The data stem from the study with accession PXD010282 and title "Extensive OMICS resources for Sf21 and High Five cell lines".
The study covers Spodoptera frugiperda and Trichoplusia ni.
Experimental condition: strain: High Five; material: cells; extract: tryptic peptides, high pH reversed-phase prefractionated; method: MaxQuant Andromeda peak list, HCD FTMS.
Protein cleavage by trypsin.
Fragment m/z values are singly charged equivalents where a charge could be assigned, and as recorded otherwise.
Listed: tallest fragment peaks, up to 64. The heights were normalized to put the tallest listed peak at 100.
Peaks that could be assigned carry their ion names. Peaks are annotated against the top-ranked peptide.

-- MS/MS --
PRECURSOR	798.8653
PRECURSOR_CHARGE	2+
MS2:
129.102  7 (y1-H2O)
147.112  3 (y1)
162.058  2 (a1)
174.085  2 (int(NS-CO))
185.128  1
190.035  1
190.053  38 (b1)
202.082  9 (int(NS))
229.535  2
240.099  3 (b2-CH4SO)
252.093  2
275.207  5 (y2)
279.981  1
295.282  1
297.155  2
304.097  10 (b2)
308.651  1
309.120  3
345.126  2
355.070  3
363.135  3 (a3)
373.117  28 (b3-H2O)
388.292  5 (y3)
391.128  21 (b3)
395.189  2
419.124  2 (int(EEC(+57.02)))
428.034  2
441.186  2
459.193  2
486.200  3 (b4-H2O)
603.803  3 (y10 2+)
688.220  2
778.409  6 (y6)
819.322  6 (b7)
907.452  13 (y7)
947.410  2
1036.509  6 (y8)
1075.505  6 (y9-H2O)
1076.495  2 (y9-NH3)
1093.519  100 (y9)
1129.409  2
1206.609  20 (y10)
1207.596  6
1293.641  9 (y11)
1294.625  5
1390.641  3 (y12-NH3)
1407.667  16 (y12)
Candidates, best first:
#1 (+42.01)-M(+15.99)NSIGEEC(+57.02)TELKK	very strong, 99%
Molecular formula: C64H109N17O26S2
Calculated mass: 1595.7171 Da
Precursor mass error: -0.7 ppm
Explained intensity: 88%
Backbone bonds with an ion: 10 of 12
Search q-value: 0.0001
Measured neutral mass: 1595.716 Da